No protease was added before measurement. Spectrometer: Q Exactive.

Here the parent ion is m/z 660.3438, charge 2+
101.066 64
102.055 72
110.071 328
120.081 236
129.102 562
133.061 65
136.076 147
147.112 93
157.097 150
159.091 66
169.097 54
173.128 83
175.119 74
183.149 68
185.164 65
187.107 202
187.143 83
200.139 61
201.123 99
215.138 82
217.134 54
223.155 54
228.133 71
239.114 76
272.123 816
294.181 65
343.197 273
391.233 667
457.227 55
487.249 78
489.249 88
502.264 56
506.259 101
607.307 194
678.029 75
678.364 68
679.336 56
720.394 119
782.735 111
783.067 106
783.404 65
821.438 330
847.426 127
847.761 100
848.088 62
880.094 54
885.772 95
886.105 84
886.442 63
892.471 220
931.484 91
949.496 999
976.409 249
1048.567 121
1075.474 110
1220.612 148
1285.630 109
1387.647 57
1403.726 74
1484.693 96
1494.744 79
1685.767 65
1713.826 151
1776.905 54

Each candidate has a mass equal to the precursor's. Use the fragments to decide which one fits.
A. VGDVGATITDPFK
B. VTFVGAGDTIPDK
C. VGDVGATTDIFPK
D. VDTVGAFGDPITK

A = VGDVGATITDPFK. Counting the matched b and y ions gives 13 for A, 3 for B, 10 for C and 2 for D.

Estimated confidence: almost certain
Peak assignments:
120.081  imm(F)
129.102  a_2+
147.112  y_1+
157.097  b_2+
187.143  internal TI-CO
215.138  internal TI
228.133  internal VGA
272.123  b_3+
294.181  y_2+
343.197  internal GATI
391.233  y_3+
506.259  y_4+
607.307  y_5+
720.394  y_6+
821.438  y_7+
892.471  y_8+
931.484  y_9-H2O+
949.496  y_9+
1048.567  y_10+
1220.612  y_12+